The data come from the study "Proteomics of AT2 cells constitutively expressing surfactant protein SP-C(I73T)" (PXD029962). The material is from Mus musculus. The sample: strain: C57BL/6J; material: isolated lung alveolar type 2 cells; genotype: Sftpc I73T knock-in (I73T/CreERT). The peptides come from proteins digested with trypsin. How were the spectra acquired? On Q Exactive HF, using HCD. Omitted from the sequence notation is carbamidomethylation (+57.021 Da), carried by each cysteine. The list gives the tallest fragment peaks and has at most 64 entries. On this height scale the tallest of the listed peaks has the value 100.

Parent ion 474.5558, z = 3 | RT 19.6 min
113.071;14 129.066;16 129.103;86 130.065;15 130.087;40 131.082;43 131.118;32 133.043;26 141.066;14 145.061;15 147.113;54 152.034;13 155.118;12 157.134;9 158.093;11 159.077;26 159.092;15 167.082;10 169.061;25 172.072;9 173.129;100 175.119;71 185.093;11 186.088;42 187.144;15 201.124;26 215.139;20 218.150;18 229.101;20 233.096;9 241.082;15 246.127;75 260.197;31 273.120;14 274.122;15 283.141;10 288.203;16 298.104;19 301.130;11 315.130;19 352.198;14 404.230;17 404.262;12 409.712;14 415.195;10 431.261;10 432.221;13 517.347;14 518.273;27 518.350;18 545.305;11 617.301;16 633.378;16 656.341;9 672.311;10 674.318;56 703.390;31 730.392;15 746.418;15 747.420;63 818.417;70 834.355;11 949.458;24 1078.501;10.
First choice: ASGQEMN(deam)GKNWAK (prob. 99%)
Theoretical neutral mass: 1420.6405 Da | Precursor error: +3.6 ppm | Intensity explained: 37% | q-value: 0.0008 | Measured neutral mass: 1420.646 Da | Stretches of unproven order: A1-S2, G3-Q4, G8-K9
Assignments:
y1-H2O+: 129.103
y1-NH3+: 130.087
a2+: 131.082
b2-H2O+: 141.066
y1+: 147.113
b2+: 159.077
imm W: 159.092
y2-NH3+: 201.124
y2+: 218.150
internal-SGQ: 273.120
internal-GQE: 315.130
y6++: 352.198
y3+: 404.230
y7++: 409.712
internal-N(deam)GKN: 415.195
y4+: 518.273
y6+: 703.390
y7+: 818.417
y8+: 949.458
y9+: 1078.501